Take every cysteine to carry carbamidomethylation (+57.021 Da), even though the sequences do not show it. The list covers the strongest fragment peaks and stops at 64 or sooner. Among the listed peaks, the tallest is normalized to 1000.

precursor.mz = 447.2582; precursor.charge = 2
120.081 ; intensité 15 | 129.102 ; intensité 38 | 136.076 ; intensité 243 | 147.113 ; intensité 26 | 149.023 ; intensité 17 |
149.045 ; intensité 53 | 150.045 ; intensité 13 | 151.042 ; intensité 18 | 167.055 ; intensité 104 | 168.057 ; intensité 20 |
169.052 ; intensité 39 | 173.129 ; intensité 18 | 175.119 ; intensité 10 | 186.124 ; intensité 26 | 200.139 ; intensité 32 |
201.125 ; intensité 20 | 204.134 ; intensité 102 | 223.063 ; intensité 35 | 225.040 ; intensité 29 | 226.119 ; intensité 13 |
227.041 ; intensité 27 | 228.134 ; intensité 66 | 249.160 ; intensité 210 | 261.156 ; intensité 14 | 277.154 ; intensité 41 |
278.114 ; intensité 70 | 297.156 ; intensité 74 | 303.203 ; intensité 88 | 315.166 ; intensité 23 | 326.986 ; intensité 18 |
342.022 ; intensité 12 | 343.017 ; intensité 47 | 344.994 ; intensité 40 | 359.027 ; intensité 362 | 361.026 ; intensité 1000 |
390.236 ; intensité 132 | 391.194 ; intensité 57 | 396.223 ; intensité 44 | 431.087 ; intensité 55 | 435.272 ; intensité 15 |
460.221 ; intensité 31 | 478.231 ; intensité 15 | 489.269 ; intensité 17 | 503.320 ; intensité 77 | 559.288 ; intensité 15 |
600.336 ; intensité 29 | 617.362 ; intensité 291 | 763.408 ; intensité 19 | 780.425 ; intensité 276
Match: IYNLSVGK - 99%
Theoretical neutral mass: 892.5018 Da; Explained intensity: 43%; Bond coverage: 7 of 7; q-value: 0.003; Observed mass: 892.502 Da; Stretches of unproven order: none
Identified fragments: 617.362 [y6] | 780.425 [y7] | 136.076 [imm Y] | 249.160 [a2] | 390.236 [y4] | 204.134 [y2] | 303.203 [y3] | 503.320 [y5] | 297.156 [NLS-H2O internal] | 391.194 [b3] | 277.154 [b2] | 129.102 [y1-H2O] | 600.336 [y6-NH3] | 186.124 [y2-H2O] | 147.113 [y1] | 315.166 [NLS internal] | 478.231 [YNLS internal]

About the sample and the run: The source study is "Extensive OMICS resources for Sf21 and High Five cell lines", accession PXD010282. Species in the dataset: Spodoptera frugiperda and Trichoplusia ni. The sample: strain: High Five; material: cells; extract: tryptic peptides, high pH reversed-phase prefractionated; method: MaxQuant Andromeda peak list, HCD FTMS. The peptides come from proteins digested with trypsin. These are deconvoluted peaks, so an ion of higher charge, the precursor included, can appear at its 1+ m/z.